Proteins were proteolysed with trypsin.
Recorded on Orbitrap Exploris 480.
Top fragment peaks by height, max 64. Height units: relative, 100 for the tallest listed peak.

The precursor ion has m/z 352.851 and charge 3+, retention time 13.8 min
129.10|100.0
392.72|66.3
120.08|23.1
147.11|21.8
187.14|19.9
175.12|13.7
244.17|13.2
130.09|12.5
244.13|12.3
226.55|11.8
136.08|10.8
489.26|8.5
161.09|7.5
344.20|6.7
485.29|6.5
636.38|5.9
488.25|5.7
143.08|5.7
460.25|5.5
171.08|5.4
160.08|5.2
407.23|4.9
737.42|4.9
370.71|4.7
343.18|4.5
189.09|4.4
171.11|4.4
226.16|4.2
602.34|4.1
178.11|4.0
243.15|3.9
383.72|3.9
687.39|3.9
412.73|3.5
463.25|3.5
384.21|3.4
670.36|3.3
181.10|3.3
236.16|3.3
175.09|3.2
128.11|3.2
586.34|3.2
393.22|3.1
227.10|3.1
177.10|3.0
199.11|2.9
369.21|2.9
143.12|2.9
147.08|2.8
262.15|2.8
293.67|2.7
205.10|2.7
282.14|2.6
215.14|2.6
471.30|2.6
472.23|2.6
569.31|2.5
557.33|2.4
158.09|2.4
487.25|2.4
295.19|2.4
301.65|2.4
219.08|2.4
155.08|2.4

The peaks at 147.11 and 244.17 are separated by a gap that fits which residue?
The spacing of 97.06 matches proline (P), whose residue mass is 97.05.

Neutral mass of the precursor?
From (m/z − 1.00728) × 3 we get 1055.531 Da.

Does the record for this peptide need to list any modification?
Nope.

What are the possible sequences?
MTSTTKYPK
Certainty: almost certain, 99%
Could also be: nothing close

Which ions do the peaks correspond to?
129.10 -> y1-H2O, 130.09 -> y1-NH3, 136.08 -> imm. Y, 147.11 -> y1, 205.10 -> a2, 226.16 -> y2-H2O, 244.17 -> y2, 369.21 -> y6^2, 407.23 -> y3, 412.73 -> y7^2, 463.25 -> y8^2, 636.38 -> y5, 737.42 -> y6

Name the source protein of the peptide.
ABC-type sugar transport system, periplasmic component (Ferpe_0452, H9UAP9), residues 308 to 316.